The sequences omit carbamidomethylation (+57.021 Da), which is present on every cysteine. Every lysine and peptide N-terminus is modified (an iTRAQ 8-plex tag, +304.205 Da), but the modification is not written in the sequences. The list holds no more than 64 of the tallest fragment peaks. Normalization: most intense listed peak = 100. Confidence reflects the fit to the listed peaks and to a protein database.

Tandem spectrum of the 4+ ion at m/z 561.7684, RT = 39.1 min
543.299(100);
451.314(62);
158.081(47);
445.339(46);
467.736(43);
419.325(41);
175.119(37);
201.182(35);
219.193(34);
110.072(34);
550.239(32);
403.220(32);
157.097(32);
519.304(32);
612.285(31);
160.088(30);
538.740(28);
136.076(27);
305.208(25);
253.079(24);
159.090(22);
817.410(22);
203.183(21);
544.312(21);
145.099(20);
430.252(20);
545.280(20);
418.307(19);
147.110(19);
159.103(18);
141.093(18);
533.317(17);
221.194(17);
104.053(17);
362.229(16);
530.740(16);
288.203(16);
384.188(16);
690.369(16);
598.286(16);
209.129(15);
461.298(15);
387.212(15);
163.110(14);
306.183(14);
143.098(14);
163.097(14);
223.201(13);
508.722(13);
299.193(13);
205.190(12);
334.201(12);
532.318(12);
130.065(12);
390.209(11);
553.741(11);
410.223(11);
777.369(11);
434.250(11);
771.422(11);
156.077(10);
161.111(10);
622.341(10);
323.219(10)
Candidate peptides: {"YMN(+0.98)GHTDVIMGAVCTNR": 0.25}
Interpreted peaks: 175.119 = y1+; 110.072 = imm(H); 550.239 = y4+; 612.285 = b8++; 136.076 = imm(Y); 104.053 = imm(M); 390.209 = y3+; 553.741 = b7-H2O++; 777.369 = y7+

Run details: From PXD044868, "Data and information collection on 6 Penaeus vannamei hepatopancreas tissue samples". The origin of the sample is Penaeus vannamei. Conditions of this sample: material: hepatopancreas; treatment: white spot syndrome virus infection; time: 12 h post infection. Cleaved with trypsin. Instrument for these spectra: Q Exactive HF.